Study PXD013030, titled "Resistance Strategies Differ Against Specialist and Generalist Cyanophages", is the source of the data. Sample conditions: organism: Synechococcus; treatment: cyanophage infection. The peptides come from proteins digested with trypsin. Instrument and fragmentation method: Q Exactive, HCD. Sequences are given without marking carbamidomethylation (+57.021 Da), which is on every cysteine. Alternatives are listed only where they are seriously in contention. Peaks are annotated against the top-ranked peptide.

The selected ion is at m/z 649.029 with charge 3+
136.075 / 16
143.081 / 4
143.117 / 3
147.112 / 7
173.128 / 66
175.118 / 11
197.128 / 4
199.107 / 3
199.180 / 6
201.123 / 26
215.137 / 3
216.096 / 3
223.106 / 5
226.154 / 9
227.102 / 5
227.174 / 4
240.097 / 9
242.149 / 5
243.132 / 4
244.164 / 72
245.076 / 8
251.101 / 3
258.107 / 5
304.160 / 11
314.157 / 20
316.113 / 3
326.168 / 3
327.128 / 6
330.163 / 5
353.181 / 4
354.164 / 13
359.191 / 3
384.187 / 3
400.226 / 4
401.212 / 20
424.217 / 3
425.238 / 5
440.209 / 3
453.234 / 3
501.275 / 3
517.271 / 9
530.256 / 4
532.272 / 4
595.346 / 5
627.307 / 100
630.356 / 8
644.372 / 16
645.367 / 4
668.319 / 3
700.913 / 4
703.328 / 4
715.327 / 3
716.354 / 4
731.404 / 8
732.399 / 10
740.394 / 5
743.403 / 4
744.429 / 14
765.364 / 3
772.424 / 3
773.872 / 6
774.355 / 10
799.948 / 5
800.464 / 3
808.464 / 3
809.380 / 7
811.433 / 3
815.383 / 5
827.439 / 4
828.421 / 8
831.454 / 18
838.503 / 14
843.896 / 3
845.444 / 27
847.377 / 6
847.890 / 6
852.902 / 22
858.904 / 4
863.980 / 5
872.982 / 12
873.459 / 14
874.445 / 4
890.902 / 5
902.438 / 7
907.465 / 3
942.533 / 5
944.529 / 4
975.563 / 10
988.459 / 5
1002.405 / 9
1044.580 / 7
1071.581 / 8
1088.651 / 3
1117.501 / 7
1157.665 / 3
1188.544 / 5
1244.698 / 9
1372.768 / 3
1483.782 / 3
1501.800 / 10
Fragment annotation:
244.164 y2
173.128 a2
201.123 b2
644.372 y12^2
838.503 y8
872.982 y16^2
975.563 y9
226.154 y2-18
147.112 y1
595.346 internal-PLAVVD
330.163 b3
799.948 y15-17^2
863.980 y16-18^2
700.913 y13^2
440.209 b4-18
359.191 y3
808.464 y15^2
1088.651 y10
Proposed peptide: TVEQSLAQIHPLAVVDPK, probability 0.99
Mods: none
Elemental formula: C87H145N23O27
Matched intensity: 30%
Cleavages seen: 10 of 17
Neutral mass: 1944.065 Da